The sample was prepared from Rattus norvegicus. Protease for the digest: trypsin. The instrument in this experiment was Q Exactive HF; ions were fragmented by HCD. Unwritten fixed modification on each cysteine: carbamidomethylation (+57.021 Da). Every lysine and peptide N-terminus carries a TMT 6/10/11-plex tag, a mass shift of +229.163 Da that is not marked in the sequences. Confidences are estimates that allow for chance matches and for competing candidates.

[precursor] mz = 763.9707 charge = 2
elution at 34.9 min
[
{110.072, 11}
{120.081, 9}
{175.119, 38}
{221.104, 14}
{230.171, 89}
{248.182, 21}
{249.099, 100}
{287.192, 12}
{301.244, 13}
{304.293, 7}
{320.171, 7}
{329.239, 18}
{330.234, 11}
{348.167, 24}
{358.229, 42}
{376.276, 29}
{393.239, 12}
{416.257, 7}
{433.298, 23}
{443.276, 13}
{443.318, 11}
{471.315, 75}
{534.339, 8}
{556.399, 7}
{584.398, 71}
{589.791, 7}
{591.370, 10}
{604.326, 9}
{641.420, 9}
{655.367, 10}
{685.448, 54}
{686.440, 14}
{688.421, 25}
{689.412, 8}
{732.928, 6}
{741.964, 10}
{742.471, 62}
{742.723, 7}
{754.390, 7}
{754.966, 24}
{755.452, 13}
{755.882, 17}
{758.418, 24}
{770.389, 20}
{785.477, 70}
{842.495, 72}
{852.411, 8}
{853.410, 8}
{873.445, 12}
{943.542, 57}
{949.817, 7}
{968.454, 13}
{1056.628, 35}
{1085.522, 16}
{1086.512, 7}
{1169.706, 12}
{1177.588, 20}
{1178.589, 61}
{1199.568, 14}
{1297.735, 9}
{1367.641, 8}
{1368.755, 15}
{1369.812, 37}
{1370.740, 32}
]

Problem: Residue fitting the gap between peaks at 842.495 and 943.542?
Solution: A gap of 101.047 fits threonine (T), residue mass 101.048.

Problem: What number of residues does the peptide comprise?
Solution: Peptide length = 12 residues.

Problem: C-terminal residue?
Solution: Lysine (K).

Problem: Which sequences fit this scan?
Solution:
#1 GAILTGPPGTGK (0.99)

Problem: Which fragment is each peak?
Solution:
230.171: cleaved tag
471.315: b3
842.495: y7
584.398: b4
785.477: y6
742.471: b6
943.542: y8
685.448: b5
358.229: b2
1056.628: y9
376.276: y1
688.421: y5
754.966: p-H2O^2+
433.298: y2
755.452: p-NH3^2+
287.192: b1
393.239: y6^2+
1169.706: y10
330.234: a2
443.318: a3
591.370: y4
Likely interfering peptide: VNPDDVGGEALGR, 2+, precursor 764.40. Ions: y1 175.119, b4 655.367, y8 758.418, b5 770.389, y9 873.445, y11 1085.522, y12 1199.568